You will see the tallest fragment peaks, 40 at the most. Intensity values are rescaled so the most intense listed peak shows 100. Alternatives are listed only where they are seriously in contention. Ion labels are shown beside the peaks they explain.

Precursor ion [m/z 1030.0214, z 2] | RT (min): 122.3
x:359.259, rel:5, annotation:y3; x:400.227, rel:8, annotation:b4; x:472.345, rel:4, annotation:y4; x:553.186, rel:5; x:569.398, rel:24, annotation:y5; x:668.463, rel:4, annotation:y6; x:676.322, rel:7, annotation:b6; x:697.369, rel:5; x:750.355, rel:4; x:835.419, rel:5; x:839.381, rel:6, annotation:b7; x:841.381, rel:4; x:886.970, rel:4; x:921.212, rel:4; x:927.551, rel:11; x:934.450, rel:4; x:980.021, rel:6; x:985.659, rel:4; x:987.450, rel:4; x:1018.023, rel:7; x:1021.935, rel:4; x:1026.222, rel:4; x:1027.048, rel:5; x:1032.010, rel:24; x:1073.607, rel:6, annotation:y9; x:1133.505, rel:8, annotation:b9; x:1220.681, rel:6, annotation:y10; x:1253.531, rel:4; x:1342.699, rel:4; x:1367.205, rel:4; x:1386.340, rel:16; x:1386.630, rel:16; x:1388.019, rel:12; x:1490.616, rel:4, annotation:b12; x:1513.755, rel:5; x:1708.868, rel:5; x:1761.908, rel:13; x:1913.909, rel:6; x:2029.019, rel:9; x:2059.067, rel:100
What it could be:
1. ANITFEYM(ox)FEEVPIVIK (almost certain, 99%)
Formula: C97H147N19O28S
Calculated mass: 2058.0384 Da
Cleavages seen: 9 of 16
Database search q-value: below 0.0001
Source protein: Eukaryotic translation initiation factor 3 subunit H (EIF3H, O15372)
Location: 190-206
Observed mass: 2058.028 Da

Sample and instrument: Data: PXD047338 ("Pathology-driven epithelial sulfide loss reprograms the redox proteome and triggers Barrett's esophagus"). This sample is of Homo sapiens origin. Experimental condition: material: esophageal biopsy. The digestion used trypsin. Mass spectrometer: timsTOF Pro 2.